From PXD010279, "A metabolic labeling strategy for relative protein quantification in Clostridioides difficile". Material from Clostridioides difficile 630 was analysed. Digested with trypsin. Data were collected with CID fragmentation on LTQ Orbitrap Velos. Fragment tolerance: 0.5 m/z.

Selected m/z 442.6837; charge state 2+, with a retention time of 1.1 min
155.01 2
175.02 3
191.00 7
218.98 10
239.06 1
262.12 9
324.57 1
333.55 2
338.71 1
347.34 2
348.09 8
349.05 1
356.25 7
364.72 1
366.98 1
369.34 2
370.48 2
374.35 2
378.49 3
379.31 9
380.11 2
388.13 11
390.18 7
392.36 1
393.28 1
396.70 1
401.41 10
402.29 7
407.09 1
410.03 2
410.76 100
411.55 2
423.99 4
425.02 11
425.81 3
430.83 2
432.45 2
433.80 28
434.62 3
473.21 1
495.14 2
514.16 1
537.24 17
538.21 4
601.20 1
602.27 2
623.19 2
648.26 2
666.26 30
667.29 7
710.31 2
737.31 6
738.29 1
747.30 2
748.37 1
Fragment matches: 175.02 = y1; 191.00 = a2; 218.98 = b2; 262.12 = y2; 348.09 = b3; 390.18 = y3; 433.80 = precursor-H2O++; 495.14 = b4; 537.24 = y4; 538.21 = y4 13C; 623.19 = b5; 666.26 = y5; 667.29 = y5 13C; 737.31 = y6; 738.29 = y6 13C
Putative peptide: M[+15.9949]AEM[+15.9949]QSR 99%
Modifications: oxidation on M1 and oxidation on M4; Calculated monoisotopic mass: 883.3528 Da; Share of listed intensity explained: 40%; Backbone bonds with an ion: 6 of 6; Precursor neutral mass: 883.353 Da